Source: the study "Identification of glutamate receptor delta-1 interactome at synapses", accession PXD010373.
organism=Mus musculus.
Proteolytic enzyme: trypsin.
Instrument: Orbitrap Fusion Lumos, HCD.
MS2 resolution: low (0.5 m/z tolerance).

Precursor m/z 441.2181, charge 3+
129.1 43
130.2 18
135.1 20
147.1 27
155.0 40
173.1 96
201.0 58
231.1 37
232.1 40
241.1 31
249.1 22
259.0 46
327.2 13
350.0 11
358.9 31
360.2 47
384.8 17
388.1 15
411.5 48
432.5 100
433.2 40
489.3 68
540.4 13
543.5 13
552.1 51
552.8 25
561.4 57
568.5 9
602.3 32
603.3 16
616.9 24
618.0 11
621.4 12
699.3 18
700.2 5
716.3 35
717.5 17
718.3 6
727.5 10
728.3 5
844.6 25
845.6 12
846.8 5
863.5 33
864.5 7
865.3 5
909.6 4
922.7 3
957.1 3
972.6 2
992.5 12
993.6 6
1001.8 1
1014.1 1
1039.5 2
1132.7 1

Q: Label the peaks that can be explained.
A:
232.1: y2
360.2: y3
489.3: y4
602.3: y5
716.3: y6
358.9: y6^2
863.5: y7
432.5: y7^2
992.5: y8
561.4: y9^2
201.0: b2
699.3: y6-NH3
616.9: y10-H2O^2
173.1: a2
603.3: y5 iso1
700.2: y6-NH3 iso1
717.5: y6 iso1
864.5: y7 iso1
993.6: y8 iso1

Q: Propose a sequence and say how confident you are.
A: AEEEFNIEKGR
Assignment confidence: near certain